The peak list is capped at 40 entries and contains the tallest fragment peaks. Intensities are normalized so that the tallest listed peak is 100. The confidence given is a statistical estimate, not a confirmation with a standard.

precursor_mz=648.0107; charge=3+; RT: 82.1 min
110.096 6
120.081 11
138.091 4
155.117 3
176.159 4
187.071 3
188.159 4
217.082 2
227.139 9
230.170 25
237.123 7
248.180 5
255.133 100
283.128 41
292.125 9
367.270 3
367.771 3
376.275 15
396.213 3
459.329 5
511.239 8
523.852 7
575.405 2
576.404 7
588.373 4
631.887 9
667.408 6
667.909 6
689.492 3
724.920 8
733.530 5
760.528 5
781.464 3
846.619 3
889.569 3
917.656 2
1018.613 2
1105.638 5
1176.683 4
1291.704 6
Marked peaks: 376.275 -> y1 +K[+229.1629] | 846.619 -> y3 +K[+229.1629]I | 917.656 -> y4 +A | 459.329 -> y4++ | 523.852 -> y5++ +E | 230.170 -> intact tag
Likeliest peptide: [+229.1629]-NGAT[+79.9663]Y[+79.9663]EAK[+229.1629]IK[+229.1629] - 85%
Molecular formula: C72[13C]12H141N16[15N]3O28P2; Precursor error: +6.2 ppm; From protein: Serine protease HTRA1 (HTRA1, Q92743); Position in protein: 234-243; Observed mass: 1941.010 Da

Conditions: This sample is of Homo sapiens origin. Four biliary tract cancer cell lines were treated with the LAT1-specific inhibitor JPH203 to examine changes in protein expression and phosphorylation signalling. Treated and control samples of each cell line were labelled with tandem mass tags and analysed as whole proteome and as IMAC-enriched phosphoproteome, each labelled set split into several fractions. The sample: strain: KKU-100; material: biliary tract cancer cells; extract: IMAC phosphopeptide enrichment. Protease for the digest: trypsin. What were the spectra measured on? Q Exactive.